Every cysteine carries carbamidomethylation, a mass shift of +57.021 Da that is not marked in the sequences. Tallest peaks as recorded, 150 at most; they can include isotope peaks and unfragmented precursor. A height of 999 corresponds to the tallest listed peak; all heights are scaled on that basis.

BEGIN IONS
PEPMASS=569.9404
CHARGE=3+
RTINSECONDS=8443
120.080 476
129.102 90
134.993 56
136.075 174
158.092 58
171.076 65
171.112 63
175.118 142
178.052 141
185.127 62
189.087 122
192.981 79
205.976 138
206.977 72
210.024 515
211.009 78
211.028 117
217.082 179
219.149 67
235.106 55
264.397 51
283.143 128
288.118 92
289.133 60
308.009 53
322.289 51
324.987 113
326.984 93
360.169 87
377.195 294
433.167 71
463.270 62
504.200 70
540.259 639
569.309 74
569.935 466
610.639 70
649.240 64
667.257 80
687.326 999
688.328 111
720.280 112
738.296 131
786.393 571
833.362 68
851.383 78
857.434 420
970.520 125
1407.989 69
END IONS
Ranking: {"TDSFSEALAVFYAMR": "very high, 99%"}
Mods: none | Calculated monoisotopic mass: 1706.7974 Da | Precursor mass error: +1.1 ppm | Matched intensity: 72% | Bonds covered: 9 of 14 | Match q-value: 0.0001 | Precursor neutral mass: 1706.799 Da | Residues whose order the peaks leave open: T1-D2, S3-E6, A13-M14
Peak identities: 175.118 y1 +R; 377.195 y3 +AM; 540.259 y4 +Y; 687.326 y5 +F; 786.393 y6 +V; 857.434 y7 +A; 970.520 y8 +L; 217.082 b2 +TD; 667.257 b6; 738.296 b7 +A; 851.383 b8 +L; 158.092 y1-NH3; 289.133 y2-NH3; 360.169 y3-NH3; 433.167 b4-H2O; 649.240 b6-H2O; 720.280 b7-H2O; 833.362 b8-H2O; 189.087 a2; 569.935 precursor+++; 171.112 internal-AV; 185.127 internal-AL; 235.106 internal-SF; 288.118 internal-SEA; 120.080 imm(F); 136.075 imm(Y); 688.328 y5 isotope

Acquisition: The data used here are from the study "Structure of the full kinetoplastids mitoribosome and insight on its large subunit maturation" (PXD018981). Organisms in this study: Leishmania tarentolae and Trypanosoma cruzi cruzi. Enzyme used for proteolysis: trypsin. For these measurements the instrument was Q Exactive.